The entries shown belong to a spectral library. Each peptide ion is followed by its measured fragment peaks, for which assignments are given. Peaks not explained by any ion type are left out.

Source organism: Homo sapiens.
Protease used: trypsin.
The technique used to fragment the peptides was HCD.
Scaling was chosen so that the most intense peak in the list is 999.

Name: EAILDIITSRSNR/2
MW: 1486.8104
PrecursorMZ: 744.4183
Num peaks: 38
102.054 92 a1
112.086 118 imm. R-17
157.109 66 y1-18
173.091 226 a2
175.118 585 y1
183.075 215 b2-18
199.180 176 int. IL-28
201.086 999 b2
215.137 67 int. IT
227.175 105 int. IL
229.118 110 int. LD
296.159 166 b3-18
314.169 901 b3
342.200 230 int. ILD
376.191 198 y3
427.256 139 b4
473.773 388 y8^2+
524.268 167 b5-18
542.279 548 b5
587.835 98 y10^2+
602.301 149 y5-17
619.327 94 y5
655.361 235 b6
703.347 517 y6-17
720.374 233 y6
735.406 395 prec-18^2+
735.902 406 prec-17^2+
816.430 682 y7-17
833.454 258 y7
929.515 384 y8-17
946.534 183 y8
1044.541 812 y9-17
1061.571 419 y9
1157.620 635 y10-17
1174.655 218 y10
1270.724 94 y11-17
1287.750 80 y11
1313.700 440 b12
Probability correct: 99%